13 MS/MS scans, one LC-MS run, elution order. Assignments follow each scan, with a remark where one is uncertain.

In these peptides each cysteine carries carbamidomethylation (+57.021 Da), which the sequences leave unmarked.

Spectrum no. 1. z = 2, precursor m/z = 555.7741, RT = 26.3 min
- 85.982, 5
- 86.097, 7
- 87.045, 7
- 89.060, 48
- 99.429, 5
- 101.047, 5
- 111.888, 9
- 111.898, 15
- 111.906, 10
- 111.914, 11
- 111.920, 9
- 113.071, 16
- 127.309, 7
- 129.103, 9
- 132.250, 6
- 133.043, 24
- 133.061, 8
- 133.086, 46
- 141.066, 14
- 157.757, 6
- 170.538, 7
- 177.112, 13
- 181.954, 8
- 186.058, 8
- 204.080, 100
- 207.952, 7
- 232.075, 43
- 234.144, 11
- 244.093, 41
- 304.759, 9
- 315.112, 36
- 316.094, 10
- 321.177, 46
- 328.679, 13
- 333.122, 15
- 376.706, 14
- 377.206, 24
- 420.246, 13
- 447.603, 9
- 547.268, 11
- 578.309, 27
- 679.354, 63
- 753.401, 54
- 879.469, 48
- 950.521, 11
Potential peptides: {"CATVTSAVSSK": "99%"}
Chemical formula: C44H79N13O18S; Bonds covered: 8 of 10; Residues whose order the peaks leave open: S6-A7, S10-K11
Annotation: 129.103 y1-H2O | 133.043 a1 | 204.080 a2 | 232.075 b2 | 234.144 y2 | 315.112 b3-H2O | 321.177 y3 | 333.122 b3 | 420.246 y4 | 547.268 precursor-NH3^2 | 578.309 y6 | 679.354 y7 | 879.469 y9 | 950.521 y10

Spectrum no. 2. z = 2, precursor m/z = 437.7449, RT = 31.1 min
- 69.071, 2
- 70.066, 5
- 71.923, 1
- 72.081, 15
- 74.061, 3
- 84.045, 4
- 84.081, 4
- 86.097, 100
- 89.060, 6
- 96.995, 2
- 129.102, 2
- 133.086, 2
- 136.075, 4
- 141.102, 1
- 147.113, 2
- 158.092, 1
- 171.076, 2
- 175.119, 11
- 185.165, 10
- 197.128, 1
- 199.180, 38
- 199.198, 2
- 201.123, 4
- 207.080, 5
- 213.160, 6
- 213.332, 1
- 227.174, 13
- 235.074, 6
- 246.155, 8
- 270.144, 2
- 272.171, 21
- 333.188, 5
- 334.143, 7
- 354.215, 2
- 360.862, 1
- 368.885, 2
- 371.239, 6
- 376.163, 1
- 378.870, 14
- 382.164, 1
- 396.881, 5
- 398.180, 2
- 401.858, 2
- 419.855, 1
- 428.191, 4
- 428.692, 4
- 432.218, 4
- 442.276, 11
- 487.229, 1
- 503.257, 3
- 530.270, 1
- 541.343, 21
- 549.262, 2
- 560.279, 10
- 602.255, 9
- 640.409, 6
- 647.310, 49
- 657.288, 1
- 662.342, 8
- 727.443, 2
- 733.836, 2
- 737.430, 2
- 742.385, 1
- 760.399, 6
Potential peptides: {"M[Oxidation]SVVAPVR": "99%"}
Chemical formula: C37H67N11O11S; Bonds covered: 6 of 7; Residues whose order the peaks leave open: P6-V7
Annotation: 70.066 P immonium | 72.081 V immonium | 158.092 y1-NH3 | 171.076 b2-CH4SO | 175.119 y1 | 207.080 a2 | 235.074 b2 | 270.144 b3-CH4SO | 334.143 b3 | 354.215 y3-NH3 | 371.239 y3 | 442.276 y4 | 541.343 y5 | 640.409 y6 | 727.443 y7
Likely also present: ILSGAGEAR, 2+, precursor 437.24. Ions: 227.174 b2 | 246.155 y2 | 432.218 y4 | 503.257 y5 | 560.279 y6 | 647.310 y7

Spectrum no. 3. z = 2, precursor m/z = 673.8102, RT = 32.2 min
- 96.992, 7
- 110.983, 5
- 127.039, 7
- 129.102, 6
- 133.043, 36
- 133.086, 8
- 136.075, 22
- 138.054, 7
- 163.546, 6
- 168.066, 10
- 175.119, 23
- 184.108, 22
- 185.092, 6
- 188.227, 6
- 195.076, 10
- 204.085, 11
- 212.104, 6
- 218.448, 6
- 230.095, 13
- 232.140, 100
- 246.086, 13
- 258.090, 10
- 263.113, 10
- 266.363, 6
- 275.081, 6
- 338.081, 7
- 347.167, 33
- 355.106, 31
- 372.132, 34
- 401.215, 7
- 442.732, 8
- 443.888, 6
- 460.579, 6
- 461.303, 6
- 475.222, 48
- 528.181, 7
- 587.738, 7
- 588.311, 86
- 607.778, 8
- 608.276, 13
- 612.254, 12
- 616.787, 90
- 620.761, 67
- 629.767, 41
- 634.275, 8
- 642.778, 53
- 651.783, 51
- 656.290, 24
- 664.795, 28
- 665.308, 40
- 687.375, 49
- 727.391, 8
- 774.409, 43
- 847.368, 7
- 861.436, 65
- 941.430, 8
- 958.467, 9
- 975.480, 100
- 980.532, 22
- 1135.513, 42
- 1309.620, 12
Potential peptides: {"NPCNSSVLQDGR": "99%"}
Chemical formula: C52H87N19O21S; Bonds covered: 11 of 11; Residues whose order the peaks leave open: none
Annotation: 133.043 C(cam) immonium | 175.119 y1 | 184.108 a2 | 195.076 b2-NH3 | 212.104 b2 | 230.095 internal PC-CO | 232.140 y2 | 258.090 internal PC | 275.081 internal CN | 347.167 y3 | 355.106 b3-NH3 | 372.132 b3 | 475.222 y4 | 588.311 y5 | 607.778 y11-H2O^2 | 608.276 y11-NH3^2 | 616.787 y11^2 | 664.795 precursor-H2O^2 | 687.375 y6 | 774.409 y7 | 861.436 y8 | 958.467 y9-NH3 | 975.480 y9 | 1135.513 y10

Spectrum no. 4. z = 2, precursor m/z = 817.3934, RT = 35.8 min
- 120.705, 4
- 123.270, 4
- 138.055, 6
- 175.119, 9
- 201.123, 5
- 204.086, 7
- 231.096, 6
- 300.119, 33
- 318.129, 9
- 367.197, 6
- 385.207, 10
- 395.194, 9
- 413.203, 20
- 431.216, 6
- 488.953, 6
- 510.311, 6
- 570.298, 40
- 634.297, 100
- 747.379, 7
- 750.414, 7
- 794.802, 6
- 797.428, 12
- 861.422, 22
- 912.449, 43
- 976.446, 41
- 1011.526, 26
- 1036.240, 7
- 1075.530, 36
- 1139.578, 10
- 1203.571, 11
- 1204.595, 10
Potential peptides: {"ETSLQVDNLPQSM[Oxidation]R": "99%"}
Chemical formula: C66H112N20O26S; Bonds covered: 9 of 13; Residues whose order the peaks leave open: E1-T2, P10-M13
Annotation: 175.119 y1 | 201.123 internal SL | 231.096 b2 | 300.119 b3-H2O | 318.129 b3 | 413.203 b4-H2O | 431.216 b4 | 570.298 y5-CH4SO | 634.297 y5 | 747.379 y6 | 797.428 y7-CH4SO | 861.422 y7 | 912.449 y8-CH4SO | 976.446 y8 | 1011.526 y9-CH4SO | 1075.530 y9 | 1139.578 y10-CH4SO | 1203.571 y10

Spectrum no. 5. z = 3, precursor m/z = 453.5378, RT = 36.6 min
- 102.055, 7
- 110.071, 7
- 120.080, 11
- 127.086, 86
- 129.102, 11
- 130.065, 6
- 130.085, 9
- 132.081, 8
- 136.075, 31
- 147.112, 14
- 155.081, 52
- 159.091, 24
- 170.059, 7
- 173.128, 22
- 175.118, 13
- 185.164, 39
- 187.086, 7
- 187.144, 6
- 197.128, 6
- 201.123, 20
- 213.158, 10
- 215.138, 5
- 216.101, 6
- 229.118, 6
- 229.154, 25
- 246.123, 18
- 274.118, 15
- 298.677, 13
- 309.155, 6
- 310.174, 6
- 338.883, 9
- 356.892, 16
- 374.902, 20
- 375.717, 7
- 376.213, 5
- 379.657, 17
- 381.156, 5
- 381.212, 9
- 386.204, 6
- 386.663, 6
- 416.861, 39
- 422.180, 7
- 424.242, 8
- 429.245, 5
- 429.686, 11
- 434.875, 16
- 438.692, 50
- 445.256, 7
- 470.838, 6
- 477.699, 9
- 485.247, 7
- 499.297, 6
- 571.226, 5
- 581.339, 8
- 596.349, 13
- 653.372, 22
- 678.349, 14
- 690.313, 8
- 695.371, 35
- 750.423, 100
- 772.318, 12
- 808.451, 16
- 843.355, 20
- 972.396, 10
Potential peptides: {"LSWEAGDDHNSK": "99%"}
Chemical formula: C57H83N17O22; Bonds covered: 6 of 11; Residues whose order the peaks leave open: L1-S2, G6-D8, H9-S11
Annotation: 102.055 E immonium | 110.071 H immonium | 129.102 y1-H2O | 130.085 y1-NH3 | 147.112 y1 | 159.091 W immonium | 173.128 a2 | 201.123 b2 | 386.663 y7^2 | 422.180 y8^2 | 477.699 y9-H2O^2 | 485.247 y4 | 571.226 y10-NH3^2 | 772.318 y7 | 843.355 y8 | 972.396 y9
Likely also present: GPPGPPGGLR, 2+, precursor 452.76. Ions: 155.081 b2 | 175.118 y1 | 309.155 b4 | 499.297 y5 | 596.349 y6 | 653.372 y7 | 750.423 y8

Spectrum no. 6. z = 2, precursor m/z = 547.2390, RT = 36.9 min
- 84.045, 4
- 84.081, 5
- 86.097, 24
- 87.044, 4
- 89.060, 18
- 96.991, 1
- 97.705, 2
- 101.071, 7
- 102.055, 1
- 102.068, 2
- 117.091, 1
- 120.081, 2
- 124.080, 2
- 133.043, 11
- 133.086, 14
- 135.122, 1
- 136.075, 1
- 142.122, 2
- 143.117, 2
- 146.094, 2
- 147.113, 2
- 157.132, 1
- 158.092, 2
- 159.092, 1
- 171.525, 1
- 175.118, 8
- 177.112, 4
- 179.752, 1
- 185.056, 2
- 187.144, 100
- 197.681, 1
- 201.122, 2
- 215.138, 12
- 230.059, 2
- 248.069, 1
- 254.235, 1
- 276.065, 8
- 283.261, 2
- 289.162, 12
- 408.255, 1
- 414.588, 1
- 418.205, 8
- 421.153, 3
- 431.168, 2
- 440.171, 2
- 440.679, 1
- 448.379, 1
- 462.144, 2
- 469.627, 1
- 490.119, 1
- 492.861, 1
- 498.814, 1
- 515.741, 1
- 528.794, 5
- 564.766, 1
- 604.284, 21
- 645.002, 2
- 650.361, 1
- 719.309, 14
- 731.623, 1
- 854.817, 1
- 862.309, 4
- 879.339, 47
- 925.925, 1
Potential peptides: {"TICDWEGGR": "99%"}
Chemical formula: C45H68N14O16S; Bonds covered: 6 of 8; Residues whose order the peaks leave open: T1-I2
Annotation: 84.045 E-H2O immonium | 86.097 L/I immonium | 102.055 E immonium | 133.043 C(cam) immonium | 158.092 y1-NH3 | 159.092 W immonium | 175.118 y1 | 187.144 a2 | 215.138 b2 | 248.069 internal CD-CO | 276.065 internal CD | 289.162 y3 | 418.205 y4 | 431.168 y7-H2O^2 | 440.171 y7^2 | 462.144 internal CDW | 604.284 y5 | 719.309 y6 | 862.309 y7-NH3 | 879.339 y7

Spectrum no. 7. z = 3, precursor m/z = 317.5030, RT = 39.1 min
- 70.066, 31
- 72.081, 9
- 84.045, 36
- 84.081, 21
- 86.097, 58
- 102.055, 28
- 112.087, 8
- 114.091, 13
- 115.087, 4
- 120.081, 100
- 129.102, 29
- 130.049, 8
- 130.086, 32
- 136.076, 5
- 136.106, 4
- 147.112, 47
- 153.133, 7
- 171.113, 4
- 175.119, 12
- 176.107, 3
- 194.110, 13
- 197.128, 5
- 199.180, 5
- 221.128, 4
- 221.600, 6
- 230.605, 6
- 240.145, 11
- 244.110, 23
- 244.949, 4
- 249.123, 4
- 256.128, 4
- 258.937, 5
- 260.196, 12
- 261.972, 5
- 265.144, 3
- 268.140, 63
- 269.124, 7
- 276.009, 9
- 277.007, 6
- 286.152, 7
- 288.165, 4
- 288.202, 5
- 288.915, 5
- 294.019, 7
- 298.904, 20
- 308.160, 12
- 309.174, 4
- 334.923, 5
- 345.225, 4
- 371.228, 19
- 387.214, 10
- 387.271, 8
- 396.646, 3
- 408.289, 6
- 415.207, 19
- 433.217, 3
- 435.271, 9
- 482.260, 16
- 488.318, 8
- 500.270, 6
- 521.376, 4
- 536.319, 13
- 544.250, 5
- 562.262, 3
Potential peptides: {"ERFEEIK": "99%"}
Chemical formula: C42H67N11O14; Bonds covered: 5 of 6; Residues whose order the peaks leave open: E1-R2
Annotation: 84.045 E-H2O immonium | 84.081 K-NH3 immonium | 86.097 L/I immonium | 102.055 a1 | 112.087 R-NH3 immonium | 120.081 F immonium | 129.102 y1-H2O | 130.086 y1-NH3 | 147.112 y1 | 260.196 y2 | 268.140 b2-H2O | 269.124 b2-NH3 | 286.152 b2 | 371.228 y3-H2O | 415.207 b3-H2O | 433.217 b3 | 500.270 y4-H2O | 544.250 b4-H2O | 562.262 b4

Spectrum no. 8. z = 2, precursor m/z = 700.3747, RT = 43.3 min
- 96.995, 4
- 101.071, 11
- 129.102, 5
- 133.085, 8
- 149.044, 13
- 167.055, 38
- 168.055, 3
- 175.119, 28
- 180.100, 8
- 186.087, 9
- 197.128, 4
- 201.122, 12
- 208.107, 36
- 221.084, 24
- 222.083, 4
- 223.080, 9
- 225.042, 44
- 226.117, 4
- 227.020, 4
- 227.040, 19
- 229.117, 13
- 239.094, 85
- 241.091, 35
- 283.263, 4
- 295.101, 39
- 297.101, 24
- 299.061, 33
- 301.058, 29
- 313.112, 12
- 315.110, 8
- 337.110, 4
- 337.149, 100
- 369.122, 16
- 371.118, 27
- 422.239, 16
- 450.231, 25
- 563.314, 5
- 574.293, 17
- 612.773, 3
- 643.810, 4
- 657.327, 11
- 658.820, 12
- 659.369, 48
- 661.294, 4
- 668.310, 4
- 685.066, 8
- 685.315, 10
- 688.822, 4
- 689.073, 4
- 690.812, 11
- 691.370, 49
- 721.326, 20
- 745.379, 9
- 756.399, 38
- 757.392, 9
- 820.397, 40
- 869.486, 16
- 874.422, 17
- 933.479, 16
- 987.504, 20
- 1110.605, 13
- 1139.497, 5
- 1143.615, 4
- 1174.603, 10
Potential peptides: {"QPQLIVM[Oxidation]GNLDR": "99%"}
Chemical formula: C59H102N18O19S; Bonds covered: 7 of 11; Residues whose order the peaks leave open: Q1-P2, Q3-L4, G8-L10
Annotation: 101.071 a1 | 175.119 y1 | 208.107 b2-H2O | 226.117 b2 | 337.149 b3-NH3 | 450.231 b4-NH3 | 563.314 b5-NH3 | 574.293 y5 | 657.327 y6-CH4SO | 691.370 precursor-H2O^2 | 721.326 y6 | 756.399 y7-CH4SO | 820.397 y7 | 869.486 y8-CH4SO | 933.479 y8 | 1110.605 b10

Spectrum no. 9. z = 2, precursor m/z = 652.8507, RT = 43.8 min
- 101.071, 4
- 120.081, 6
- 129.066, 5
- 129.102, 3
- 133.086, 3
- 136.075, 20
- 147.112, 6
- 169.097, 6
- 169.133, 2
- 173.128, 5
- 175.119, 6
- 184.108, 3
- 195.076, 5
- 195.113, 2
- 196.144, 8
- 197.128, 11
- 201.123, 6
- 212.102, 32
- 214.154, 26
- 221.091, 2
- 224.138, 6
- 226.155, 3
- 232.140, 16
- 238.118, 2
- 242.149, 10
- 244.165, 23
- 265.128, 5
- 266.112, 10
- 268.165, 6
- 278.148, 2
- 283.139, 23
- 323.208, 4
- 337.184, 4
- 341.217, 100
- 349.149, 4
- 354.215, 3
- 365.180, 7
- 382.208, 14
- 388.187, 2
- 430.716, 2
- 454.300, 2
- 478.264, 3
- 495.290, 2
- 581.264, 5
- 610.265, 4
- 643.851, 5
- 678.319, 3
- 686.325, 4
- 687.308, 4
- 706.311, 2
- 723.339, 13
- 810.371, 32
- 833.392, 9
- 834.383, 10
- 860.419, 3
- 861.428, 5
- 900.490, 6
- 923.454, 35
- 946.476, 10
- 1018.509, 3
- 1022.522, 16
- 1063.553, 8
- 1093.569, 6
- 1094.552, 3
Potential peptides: {"QIYGQNFIPPK": "99%"}
Chemical formula: C62H93N15O16; Bonds covered: 6 of 10; Residues whose order the peaks leave open: Q1-I2, G4-F7
Annotation: 101.071 a1 | 120.081 F immonium | 129.102 y1-H2O | 136.075 Y immonium | 147.112 y1 | 195.113 internal PP | 214.154 a2 | 221.091 internal YG | 224.138 b2-H2O | 226.155 y2-H2O | 242.149 b2 | 244.165 y2 | 323.208 y3-H2O | 341.217 y3 | 349.149 internal YGQ | 388.187 b3-NH3 | 454.300 y4 | 643.851 precursor-H2O^2 | 686.325 b6-H2O | 687.308 b6-NH3 | 833.392 b7-H2O | 834.383 b7-NH3 | 900.490 y8 | 946.476 b8-H2O | 1063.553 y9
Likely also present: NPAVLSAASFDGR, 2+, precursor 652.84. Ions: 175.119 y1 | 212.102 b2 | 232.140 y2 | 283.139 b3 | 382.208 b4 | 495.290 b5 | 581.264 y5 | 723.339 y7 | 810.371 y8 | 923.454 y9 | 1022.522 y10

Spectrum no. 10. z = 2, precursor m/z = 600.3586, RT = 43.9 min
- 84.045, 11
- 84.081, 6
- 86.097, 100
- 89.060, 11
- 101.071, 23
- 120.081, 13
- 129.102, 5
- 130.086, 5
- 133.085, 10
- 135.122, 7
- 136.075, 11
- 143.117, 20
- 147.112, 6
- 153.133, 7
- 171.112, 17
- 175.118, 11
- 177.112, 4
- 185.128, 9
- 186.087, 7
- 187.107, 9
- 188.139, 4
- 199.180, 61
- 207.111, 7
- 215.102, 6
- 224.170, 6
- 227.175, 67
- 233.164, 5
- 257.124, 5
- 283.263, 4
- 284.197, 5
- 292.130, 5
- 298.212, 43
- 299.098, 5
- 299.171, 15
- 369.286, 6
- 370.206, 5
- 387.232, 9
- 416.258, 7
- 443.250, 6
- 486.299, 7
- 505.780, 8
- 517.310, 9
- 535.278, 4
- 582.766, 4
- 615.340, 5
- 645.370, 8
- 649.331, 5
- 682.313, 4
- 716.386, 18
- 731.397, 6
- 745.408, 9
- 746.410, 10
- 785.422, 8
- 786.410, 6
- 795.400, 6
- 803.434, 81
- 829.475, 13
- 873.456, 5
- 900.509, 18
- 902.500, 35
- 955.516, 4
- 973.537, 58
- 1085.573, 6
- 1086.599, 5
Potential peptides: {"ILAVGTQTGALR": "99%"}
Chemical formula: C52H94N16O16; Bonds covered: 8 of 11; Residues whose order the peaks leave open: G9-L11
Annotation: 84.045 Q-NH3 immonium | 86.097 L/I immonium | 101.071 Q immonium | 143.117 internal AV-CO | 171.112 internal AV | 175.118 y1 | 185.128 internal LA | 199.180 a2 | 227.175 b2 | 284.197 internal LAV | 298.212 b3 | 416.258 y4 | 517.310 y5 | 645.370 y6 | 746.410 y7 | 785.422 y8-H2O | 786.410 y8-NH3 | 803.434 y8 | 902.500 y9 | 973.537 y10

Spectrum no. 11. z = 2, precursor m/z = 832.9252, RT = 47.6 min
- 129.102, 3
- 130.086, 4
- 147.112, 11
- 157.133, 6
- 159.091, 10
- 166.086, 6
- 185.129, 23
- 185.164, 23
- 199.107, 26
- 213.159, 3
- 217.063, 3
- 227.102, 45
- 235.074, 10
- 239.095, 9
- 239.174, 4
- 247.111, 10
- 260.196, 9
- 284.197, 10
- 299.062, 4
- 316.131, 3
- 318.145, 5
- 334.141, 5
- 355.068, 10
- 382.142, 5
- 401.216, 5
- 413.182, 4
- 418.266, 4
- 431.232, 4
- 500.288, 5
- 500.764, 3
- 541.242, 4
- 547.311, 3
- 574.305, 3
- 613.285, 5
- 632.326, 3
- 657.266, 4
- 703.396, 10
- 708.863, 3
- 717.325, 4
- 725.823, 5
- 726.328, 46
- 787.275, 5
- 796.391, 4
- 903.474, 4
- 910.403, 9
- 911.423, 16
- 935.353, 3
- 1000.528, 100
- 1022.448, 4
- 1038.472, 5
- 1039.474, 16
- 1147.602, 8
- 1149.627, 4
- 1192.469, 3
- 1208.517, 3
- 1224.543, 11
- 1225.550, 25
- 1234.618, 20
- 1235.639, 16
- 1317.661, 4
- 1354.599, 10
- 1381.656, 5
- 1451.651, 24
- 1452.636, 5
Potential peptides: {"IAVM[Oxidation]SFPAEGVESAIK": "90%"}
Chemical formula: C74H121N17O24S; Bonds covered: 11 of 15; Residues whose order the peaks leave open: I1-A2, A8-E9, G10-V11, S13-A14
Annotation: 129.102 y1-H2O | 130.086 y1-NH3 | 147.112 y1 | 157.133 a2 | 185.129 b2 | 260.196 y2 | 284.197 b3 | 316.131 internal VM[Oxidation]S-H2O | 318.145 internal AVM[Oxidation] | 334.141 internal VM[Oxidation]S | 382.142 internal M[Oxidation]SF | 418.266 y4 | 431.232 b4 | 500.764 y10^2 | 547.311 y5 | 574.305 y11^2 | 703.396 y7 | 903.474 y9 | 1000.528 y10 | 1147.602 y11 | 1234.618 y12 | 1317.661 y13-CH4SO | 1381.656 y13

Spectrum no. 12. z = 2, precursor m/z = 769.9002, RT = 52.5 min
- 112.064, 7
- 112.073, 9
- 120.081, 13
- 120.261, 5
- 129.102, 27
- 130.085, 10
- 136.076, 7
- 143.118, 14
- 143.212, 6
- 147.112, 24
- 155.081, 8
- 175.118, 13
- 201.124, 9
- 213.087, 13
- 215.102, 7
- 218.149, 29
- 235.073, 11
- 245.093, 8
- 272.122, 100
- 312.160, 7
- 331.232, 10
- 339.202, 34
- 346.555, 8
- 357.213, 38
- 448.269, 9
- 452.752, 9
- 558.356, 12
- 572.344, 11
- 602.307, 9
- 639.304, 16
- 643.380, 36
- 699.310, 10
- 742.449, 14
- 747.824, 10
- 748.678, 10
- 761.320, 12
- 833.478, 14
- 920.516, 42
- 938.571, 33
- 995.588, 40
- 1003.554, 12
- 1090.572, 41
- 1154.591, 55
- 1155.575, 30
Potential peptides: {"VDGISM[Oxidation]SFQNLLAK": "99%"}
Chemical formula: C67H111N17O22S; Bonds covered: 9 of 13; Residues whose order the peaks leave open: V1-D2, S5-M6, F8-Q9, N10-L11
Annotation: 120.081 F immonium | 129.102 y1-H2O | 130.085 y1-NH3 | 147.112 y1 | 201.124 y2-NH3 | 215.102 b2 | 218.149 y2 | 272.122 b3 | 331.232 y3 | 558.356 y5 | 833.478 y7 | 920.516 y8 | 1003.554 y9-CH4SO | 1154.591 y10

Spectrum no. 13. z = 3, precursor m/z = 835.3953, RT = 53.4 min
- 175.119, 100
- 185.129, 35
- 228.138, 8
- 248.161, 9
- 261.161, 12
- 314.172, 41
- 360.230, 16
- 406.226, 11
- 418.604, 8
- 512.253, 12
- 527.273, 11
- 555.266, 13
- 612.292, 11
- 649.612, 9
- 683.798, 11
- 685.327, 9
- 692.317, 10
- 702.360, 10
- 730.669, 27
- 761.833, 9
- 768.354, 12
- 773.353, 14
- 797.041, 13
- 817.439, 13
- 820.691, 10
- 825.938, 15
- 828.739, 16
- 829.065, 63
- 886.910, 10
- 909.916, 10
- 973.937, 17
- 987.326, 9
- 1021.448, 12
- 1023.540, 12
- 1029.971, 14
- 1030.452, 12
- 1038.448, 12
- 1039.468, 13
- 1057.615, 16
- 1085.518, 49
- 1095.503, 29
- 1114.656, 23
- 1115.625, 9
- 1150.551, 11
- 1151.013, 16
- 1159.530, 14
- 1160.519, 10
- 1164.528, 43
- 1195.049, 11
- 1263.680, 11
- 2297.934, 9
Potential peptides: unidentified

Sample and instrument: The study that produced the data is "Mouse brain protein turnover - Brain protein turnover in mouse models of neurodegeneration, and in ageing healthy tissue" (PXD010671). Taxon: Mus musculus. The study combines metabolic labelling of live mice with heavy lysine (K6) and proteomic profiling to measure protein turnover and abundance in brain and spinal cord. Mouse models of neurodegeneration (TgCRND8, App NL-F knockin, SOD1-G93A) at presymptomatic and symptomatic ages are compared with age-matched wild-type mice, and ageing wild-type mice are also compared. Sample conditions: medium: heavy lysine (13C6-lysine) diet. Peptides were generated by digestion with trypsin. Note that the data were acquired on Q Exactive with HCD fragmentation.